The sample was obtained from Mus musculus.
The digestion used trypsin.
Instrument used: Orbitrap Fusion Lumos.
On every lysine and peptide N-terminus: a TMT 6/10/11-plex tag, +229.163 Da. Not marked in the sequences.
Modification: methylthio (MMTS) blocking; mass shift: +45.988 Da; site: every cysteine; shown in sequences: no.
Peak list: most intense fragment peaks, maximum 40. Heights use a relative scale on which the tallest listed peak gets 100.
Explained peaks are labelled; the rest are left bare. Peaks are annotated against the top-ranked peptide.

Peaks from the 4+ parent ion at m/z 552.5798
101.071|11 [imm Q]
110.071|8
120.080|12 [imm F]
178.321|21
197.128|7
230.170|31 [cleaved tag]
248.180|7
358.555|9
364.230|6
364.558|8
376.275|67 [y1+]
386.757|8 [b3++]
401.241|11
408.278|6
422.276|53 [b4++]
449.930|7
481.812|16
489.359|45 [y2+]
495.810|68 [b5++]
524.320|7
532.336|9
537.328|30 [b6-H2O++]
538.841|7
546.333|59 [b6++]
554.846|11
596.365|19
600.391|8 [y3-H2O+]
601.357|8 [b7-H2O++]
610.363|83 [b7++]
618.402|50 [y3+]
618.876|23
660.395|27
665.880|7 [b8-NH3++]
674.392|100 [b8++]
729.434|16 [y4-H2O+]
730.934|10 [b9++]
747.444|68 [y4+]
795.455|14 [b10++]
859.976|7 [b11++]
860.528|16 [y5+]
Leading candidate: GKQAFTQQIEELK - 99%
Mass error: -1.3 ppm; Matched intensity: 79%; Bonds covered: 10 of 12; Residues the ladder does not order: G1-Q3